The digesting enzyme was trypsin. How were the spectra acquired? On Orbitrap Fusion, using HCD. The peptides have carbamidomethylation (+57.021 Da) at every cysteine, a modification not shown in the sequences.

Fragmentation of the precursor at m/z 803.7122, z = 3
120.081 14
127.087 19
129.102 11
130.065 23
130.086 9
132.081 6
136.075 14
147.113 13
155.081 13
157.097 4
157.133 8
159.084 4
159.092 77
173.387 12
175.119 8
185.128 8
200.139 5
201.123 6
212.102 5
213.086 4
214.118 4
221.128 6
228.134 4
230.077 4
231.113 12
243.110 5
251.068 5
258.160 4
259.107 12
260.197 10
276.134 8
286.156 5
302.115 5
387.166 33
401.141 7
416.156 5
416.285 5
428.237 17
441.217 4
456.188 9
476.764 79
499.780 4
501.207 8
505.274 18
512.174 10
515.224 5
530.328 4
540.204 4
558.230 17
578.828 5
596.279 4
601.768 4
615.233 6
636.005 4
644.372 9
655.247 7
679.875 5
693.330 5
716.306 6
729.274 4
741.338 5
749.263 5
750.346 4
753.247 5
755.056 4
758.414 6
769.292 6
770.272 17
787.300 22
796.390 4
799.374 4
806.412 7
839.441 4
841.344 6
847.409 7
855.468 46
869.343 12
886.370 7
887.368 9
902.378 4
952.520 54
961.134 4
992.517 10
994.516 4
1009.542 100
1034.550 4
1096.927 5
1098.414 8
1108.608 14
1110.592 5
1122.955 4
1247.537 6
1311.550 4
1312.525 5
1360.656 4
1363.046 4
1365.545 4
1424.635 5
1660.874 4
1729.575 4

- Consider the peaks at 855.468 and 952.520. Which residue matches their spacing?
  A difference of 97.052 is observed; it matches proline (P), residue mass 97.053.

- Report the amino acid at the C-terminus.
  Lysine [K].

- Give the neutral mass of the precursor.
  Take the m/z, subtract 1.00728, multiply what remains by 3, and you get 2408.115 Da.

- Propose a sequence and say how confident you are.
  [Gln->pyro-Glu]-QFQNGNDVNDWVGPPNNNGVIK
Probability correct: 0.99

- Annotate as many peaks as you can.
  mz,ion
147.11,y1
260.20,y2
416.29,y4
530.33,y5
644.37,y6
758.41,y7
855.47,y8
428.24,y8^2+
952.52,y9
476.76,y9^2+
1009.54,y10
505.27,y10^2+
1108.61,y11
259.11,b2
387.17,b3
501.21,b4
558.23,b5
787.30,b7
886.37,b8
129.10,y1-18
130.09,y1-17
992.52,y10-17
655.25,b6-17
769.29,b7-18
770.27,b7-17
869.34,b8-17
1098.41,b10-17
231.11,a2
127.09,int. GP-28
155.08,int. GP
157.10,int. VG
212.10,int. PN
214.12,int. VN
230.08,int. ND
243.11,int. QN
258.16,int. WV-28
276.13,int. FQ
286.16,int. WV
302.12,int. DW
401.14,int. NGND
416.16,int. NDW
515.22,int. VNDW
596.28,int. PNNNGV
120.08,imm. F
159.09,imm. W

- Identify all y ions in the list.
  y1, y2, y4, y5, y6, y7, y8, y9, y10 and y11.

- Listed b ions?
  b2, b3, b4, b5, b7 and b8.

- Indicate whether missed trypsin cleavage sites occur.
  The peptide contains none.

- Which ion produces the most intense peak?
  At m/z 1009.542 the ion is y10, which denotes the last 10 residues (GPPNNNGVIK), charge 1+.